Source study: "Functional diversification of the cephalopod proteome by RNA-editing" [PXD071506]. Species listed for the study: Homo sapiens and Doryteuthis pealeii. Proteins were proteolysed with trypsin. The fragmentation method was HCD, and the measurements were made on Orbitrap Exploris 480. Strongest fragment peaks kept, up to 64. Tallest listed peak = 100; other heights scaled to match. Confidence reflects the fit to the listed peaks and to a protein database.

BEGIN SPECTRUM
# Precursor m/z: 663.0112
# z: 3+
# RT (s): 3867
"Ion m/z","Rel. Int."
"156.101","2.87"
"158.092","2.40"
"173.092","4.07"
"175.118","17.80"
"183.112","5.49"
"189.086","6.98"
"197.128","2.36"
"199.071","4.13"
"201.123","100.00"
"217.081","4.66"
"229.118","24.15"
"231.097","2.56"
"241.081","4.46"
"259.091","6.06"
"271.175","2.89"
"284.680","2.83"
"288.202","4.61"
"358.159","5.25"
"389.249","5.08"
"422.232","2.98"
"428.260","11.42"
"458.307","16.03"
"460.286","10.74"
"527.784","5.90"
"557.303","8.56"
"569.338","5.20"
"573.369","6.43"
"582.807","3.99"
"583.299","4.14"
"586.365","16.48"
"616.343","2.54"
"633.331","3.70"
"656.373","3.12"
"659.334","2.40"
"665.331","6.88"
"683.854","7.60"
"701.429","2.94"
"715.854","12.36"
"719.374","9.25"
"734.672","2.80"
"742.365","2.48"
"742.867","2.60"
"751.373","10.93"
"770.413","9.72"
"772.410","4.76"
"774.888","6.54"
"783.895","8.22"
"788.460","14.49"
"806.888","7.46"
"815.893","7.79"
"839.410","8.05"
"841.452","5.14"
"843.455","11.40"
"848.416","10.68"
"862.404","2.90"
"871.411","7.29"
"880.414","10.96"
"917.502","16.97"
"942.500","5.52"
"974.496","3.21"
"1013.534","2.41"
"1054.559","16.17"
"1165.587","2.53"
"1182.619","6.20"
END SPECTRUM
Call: KAAADTTLAMATANVEPVGR - confident, 99%
Modifications: none
Monoisotopic mass: 1986.0204 Da
Explained intensity: 18%
Peak assignments:
ion	m/z
y1-NH3	158.092
y1	175.118
b2-NH3	183.112
b3	271.175
b9++	422.232
y4	428.260
y5	557.303
y6	656.373
b7	659.334
y7	770.413
y8	841.452
b9	843.455
y9	942.500
b10	974.496
y10	1013.534
Apparently also in the isolation window: DLEEATM(+15.99)QHESQIATLR, 3+, precursor 663.32. Ions: b2 229.118, y2 288.202, b3 358.159, y3 389.249, y4 460.286, y5 573.369, y6 701.429, y7 788.460, y8 917.502, y9 1054.559, y10 1182.619